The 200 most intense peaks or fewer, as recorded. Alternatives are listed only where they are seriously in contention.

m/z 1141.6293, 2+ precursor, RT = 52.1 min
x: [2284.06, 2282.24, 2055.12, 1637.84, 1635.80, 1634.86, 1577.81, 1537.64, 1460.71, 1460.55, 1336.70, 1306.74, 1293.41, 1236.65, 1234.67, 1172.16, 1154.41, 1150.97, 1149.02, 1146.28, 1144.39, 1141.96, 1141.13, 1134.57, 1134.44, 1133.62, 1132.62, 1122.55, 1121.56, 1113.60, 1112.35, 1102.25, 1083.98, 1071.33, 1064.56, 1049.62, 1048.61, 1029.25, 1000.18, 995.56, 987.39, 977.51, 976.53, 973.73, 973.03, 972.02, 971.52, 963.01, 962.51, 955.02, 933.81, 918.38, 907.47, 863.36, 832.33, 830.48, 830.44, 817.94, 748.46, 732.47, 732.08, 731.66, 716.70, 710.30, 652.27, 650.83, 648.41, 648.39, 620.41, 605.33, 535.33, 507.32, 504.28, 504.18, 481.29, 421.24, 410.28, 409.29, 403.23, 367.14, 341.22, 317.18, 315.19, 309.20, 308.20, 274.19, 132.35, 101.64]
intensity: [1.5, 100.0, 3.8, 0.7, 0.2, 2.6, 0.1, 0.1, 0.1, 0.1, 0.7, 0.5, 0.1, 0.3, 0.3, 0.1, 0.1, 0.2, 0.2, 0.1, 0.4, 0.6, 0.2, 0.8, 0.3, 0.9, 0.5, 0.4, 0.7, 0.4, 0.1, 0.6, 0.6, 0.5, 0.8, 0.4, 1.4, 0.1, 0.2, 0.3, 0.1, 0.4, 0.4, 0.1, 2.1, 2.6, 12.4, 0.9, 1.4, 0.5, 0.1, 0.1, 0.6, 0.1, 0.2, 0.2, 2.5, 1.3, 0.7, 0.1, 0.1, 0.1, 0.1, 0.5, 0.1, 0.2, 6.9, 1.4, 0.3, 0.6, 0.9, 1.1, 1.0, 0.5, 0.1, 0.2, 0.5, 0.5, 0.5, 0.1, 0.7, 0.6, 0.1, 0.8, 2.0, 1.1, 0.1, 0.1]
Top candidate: LNLPPLPTTTIGSFPQTTEVR (good)
Mods: none
Molecular formula: C103H168N26O32
Mass error: +5.4 ppm
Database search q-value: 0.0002
Protein: 5-methyltetrahydropteroyltriglutamate--homocysteine methyltransferase (metE, Q9AAW1)
Residues: 445-465
Observed mass: 2281.244 Da
Residues the ladder does not order: L1-N2, P7-T10, P15-Q16, V20-R21
Peaks accounted for: y2 +VR = 274.19 | y3 +E = 403.23 | y4 +T = 504.28 | y5 +T = 605.33 | y7 +PQ = 830.44 | y8 +F = 977.51 | y9 +S = 1064.56 | y10 +G = 1121.56 | y15 = 1634.86 | y15^2+ = 817.94 | y18^2+ +PPL = 971.52 | y19 +L = 2055.12 | b3 +LNL = 341.22 | b5 +PP = 535.33 | b6 +L = 648.41 | b10 = 1048.61 | y18-H2O^2+ = 962.51 | b4-NH3 = 421.24 | precursor-H2O^2+ = 1132.62 | precursor = 2282.24 | internal-LPP = 308.20 | y18-H2O^2+ isotope = 963.01 | y18^2+ isotope = 972.02 | b10 isotope = 1049.62

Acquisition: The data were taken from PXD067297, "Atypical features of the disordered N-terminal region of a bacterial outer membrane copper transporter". Sample organism: Caulobacter vibrioides NA1000. Sample conditions: strain: NA1000; medium: PYE. Protease: trypsin. Instrument of acquisition: timsTOF Pro.